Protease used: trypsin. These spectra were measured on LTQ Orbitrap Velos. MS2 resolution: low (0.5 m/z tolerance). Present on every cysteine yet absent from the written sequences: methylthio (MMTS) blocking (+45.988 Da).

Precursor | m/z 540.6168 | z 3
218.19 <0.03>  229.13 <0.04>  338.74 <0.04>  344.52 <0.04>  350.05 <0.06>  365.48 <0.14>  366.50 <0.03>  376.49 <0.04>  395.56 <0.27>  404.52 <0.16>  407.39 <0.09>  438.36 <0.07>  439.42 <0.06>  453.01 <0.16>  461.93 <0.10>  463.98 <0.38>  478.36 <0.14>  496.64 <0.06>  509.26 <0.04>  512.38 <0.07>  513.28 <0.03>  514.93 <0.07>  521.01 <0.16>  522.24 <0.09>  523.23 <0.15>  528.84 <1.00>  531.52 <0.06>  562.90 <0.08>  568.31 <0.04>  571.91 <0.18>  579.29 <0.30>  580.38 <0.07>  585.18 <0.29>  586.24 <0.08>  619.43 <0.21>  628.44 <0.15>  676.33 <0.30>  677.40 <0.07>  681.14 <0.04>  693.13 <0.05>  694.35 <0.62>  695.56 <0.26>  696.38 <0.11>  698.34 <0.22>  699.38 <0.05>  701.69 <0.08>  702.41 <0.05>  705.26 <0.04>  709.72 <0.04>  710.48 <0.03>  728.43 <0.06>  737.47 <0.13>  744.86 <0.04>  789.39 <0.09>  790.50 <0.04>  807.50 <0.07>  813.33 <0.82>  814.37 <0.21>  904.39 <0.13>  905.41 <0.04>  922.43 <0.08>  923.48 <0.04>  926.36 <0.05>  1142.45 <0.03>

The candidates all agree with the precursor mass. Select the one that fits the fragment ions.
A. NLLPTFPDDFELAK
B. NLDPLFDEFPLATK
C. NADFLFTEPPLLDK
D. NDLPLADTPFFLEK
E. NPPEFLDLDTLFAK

E.

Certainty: 0.99
Marked peaks: y_2 +AK (218.19), y_4 +LF (478.36), y_5 +T (579.29), y_6 +D (694.35), y_7 +L (807.50), y_7 2+ (404.52), y_8 +D (922.43), y_8 2+ (461.93), b_5 (585.18), b_6 +L (698.34), b_7 +D (813.33), b_7 2+ (407.39), b_8 +L (926.36), b_8 2+ (463.98), b_10 +DT (1142.45), b_10 2+ (571.91), b_11 2+ +L (628.44), b_12 2+ +F (701.69), b_13 2+ +A (737.47), y_6-H2O (676.33), y_7-H2O (789.39), y_9-H2O 2+ (509.26), b_5-NH3 (568.31), b_11-H2O 2+ (619.43), b_13-H2O 2+ (728.43), y_5 isotope (580.38), b_5 isotope (586.24), b_6 isotope (699.38), y_7-H2O isotope (790.50), b_7 isotope (814.37), y_8 isotope (923.48)